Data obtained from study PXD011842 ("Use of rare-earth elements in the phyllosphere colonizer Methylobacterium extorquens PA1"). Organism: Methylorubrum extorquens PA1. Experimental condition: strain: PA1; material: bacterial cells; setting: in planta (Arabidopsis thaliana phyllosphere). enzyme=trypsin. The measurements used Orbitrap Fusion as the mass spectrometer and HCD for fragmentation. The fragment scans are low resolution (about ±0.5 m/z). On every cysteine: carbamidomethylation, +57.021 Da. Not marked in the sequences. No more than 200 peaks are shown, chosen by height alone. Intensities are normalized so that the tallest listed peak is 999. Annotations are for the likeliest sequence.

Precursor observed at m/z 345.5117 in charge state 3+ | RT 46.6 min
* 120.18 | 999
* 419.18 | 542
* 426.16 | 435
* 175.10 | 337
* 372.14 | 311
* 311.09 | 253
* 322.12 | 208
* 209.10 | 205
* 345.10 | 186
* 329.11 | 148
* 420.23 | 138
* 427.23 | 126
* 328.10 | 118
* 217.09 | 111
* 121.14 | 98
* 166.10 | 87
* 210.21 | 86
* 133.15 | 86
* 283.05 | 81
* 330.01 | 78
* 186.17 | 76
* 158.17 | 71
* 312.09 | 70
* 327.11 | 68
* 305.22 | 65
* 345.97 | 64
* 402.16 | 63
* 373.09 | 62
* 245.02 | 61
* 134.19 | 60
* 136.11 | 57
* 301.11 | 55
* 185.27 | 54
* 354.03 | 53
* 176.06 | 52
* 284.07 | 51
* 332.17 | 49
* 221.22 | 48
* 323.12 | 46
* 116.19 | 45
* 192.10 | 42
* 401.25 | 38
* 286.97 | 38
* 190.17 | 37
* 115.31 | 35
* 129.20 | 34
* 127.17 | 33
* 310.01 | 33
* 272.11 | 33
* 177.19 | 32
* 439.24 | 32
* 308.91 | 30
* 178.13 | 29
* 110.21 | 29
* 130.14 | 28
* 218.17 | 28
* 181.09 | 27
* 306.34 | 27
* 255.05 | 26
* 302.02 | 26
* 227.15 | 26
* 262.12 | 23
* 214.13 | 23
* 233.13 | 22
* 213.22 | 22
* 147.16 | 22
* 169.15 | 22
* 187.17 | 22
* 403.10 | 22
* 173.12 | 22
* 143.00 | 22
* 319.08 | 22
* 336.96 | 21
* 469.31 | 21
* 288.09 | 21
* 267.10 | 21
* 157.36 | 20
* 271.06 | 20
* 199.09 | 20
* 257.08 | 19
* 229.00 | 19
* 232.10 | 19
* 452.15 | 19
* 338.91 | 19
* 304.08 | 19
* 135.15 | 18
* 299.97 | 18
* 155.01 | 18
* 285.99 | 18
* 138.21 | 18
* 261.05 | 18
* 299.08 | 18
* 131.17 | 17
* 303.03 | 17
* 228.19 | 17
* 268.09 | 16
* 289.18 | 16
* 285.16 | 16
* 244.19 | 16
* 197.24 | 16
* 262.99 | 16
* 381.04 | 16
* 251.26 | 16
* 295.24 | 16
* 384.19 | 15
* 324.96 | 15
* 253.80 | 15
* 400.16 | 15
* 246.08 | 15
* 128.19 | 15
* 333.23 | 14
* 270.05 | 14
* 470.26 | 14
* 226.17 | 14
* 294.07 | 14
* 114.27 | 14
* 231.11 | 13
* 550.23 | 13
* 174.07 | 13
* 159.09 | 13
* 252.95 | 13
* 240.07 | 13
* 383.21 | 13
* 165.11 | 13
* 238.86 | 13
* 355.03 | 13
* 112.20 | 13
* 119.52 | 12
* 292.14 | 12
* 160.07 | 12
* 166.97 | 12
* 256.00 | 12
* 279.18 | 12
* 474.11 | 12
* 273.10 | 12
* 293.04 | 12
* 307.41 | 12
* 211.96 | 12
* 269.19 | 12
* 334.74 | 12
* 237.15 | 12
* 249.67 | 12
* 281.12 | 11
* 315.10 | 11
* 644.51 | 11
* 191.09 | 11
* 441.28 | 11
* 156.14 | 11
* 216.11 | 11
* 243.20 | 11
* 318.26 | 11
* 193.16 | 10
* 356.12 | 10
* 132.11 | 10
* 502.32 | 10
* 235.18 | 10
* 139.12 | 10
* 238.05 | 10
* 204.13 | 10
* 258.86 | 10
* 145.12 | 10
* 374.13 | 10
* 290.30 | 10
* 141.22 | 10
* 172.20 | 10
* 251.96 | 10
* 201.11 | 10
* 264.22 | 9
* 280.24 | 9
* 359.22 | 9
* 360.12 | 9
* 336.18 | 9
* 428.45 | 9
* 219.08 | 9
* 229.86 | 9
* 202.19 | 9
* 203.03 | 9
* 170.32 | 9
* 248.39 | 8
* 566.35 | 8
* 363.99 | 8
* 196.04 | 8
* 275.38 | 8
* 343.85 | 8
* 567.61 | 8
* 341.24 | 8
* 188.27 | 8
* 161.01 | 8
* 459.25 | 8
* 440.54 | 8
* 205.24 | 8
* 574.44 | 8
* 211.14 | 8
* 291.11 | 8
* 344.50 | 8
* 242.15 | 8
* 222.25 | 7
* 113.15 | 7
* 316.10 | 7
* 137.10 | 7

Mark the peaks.
175.10 is y1; 322.12 is y2; 419.18 is y3; 209.10 is b2; 372.14 is b3; 181.09 is a2; 120.18 is imm(F); 136.11 is imm(Y); 373.09 is b3 13C; 420.23 is y3 13C

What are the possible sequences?
1) AHYPFPFR | confident

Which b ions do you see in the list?
b2 and b3.

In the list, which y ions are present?
y1, y2 and y3.